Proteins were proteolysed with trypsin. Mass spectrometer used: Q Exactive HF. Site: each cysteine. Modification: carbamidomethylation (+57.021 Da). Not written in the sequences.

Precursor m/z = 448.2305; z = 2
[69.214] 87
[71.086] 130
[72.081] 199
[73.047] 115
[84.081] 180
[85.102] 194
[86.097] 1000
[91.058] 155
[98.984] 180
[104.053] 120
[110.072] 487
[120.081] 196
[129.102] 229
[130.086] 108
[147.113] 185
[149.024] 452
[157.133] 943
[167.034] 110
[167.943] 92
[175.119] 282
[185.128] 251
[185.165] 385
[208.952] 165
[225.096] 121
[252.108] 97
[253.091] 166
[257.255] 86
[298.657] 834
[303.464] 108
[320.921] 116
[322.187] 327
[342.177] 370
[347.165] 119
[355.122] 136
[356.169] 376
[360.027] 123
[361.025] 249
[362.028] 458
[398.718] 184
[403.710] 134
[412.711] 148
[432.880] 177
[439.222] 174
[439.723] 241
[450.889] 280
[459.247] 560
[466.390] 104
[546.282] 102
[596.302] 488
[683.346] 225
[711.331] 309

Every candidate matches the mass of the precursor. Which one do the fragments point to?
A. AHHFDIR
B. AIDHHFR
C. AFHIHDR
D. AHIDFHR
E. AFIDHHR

Selected: B, AIDHHFR. b and y ions matched to peaks: 2 for A, 9 for B, 3 for C, 4 for D and 2 for E.

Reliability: high
Peak assignments: imm. L/I (86.10) | imm. H (110.07) | imm. F (120.08) | a2 (157.13) | y1 (175.12) | b2 (185.13) | internal DH-CO (225.10) | internal DH (253.09) | y4++ (298.66) | y2 (322.19) | y5-H2O++ (347.17) | y5++ (356.17) | y6-H2O++ (403.71) | y6++ (412.71) | precursor-H2O++ (439.22) | y3 (459.25) | y4 (596.30) | y5 (711.33)